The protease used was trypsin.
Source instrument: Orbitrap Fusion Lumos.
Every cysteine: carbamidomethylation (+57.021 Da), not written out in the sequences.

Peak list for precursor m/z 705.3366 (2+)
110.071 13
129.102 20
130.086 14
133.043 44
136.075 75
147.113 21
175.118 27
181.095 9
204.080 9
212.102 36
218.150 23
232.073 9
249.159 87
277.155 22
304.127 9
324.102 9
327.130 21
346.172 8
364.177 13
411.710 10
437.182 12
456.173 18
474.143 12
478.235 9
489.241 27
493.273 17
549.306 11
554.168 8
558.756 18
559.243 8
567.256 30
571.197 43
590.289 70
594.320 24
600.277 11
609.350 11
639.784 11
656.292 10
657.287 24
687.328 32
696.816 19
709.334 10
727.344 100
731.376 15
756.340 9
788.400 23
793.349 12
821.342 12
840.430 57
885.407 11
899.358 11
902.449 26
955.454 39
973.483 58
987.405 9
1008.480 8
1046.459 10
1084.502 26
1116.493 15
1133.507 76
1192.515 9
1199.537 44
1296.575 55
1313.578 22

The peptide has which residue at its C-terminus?
That is lysine (K).

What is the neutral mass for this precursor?
1408.659 Da; that is (m/z − 1.00728) times 2.

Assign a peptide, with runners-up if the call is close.
LYCANGHTFQAK - very strong

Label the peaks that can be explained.
immonium H at 110.071; y1-H2O at 129.102; y1-NH3 at 130.086; immonium C(cam) at 133.043; immonium Y at 136.075; y1 at 147.113; internal-CA-CO at 204.080; y2 at 218.150; internal-CA at 232.073; a2 at 249.159; b2 at 277.155; internal-YC at 324.102; b3 at 437.182; y9-H2O^2+ at 478.235; y4 at 493.273; y10-NH3^2+ at 558.756; y10^2+ at 567.256; y5 at 594.320; y11-H2O^2+ at 639.784; p-NH3^2+ at 696.816; y6 at 731.376; y7 at 788.400; y8-NH3 at 885.407; y8 at 902.449; y9-H2O at 955.454; y9 at 973.483; b9-H2O at 1046.459; y10-NH3 at 1116.493; y10 at 1133.507; b10 at 1192.515; y11 at 1296.575